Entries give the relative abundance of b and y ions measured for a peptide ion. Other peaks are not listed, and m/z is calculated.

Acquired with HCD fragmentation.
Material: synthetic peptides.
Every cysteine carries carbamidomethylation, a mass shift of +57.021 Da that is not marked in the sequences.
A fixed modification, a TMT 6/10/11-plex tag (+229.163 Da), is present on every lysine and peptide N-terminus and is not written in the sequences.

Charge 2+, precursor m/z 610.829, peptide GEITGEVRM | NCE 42
150.058	30	y1
287.192	90	b1
306.159	80	y2
405.228	539	y3
416.234	490	b2
529.318	350	b3
536.303	60	b8^2+
591.292	60	y5
630.366	340	b4
687.387	589	b5
692.340	90	y6
805.424	160	y7
816.430	999	b6
915.498	170	b7

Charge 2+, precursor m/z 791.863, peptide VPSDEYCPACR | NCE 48
175.119	629	y1
329.239	999	b1
335.150	160	y2
406.187	50	y3
426.291	20	b2
503.239	440	y4
513.323	40	b3
628.350	350	b4
663.270	110	y5
757.393	260	b5
826.333	140	y6
920.456	40	b6
955.376	200	y7
1070.403	30	y8
1157.435	30	y9
1254.488	60	y10

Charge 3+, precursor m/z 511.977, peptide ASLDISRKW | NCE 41
205.097	10	y1
301.207	90	b1
388.239	180	b2
403.248	20	y4^2+
459.790	440	y5^2+
486.787	40	b7^2+
501.323	160	b3
517.303	10	y6^2+
562.355	200	y2
573.845	20	y7^2+
616.350	999	b4
617.361	340	y8^2+
729.434	70	b5
805.488	20	y4
816.466	40	b6
918.572	20	y5
972.568	40	b7
1033.599	30	y6
1233.715	10	y8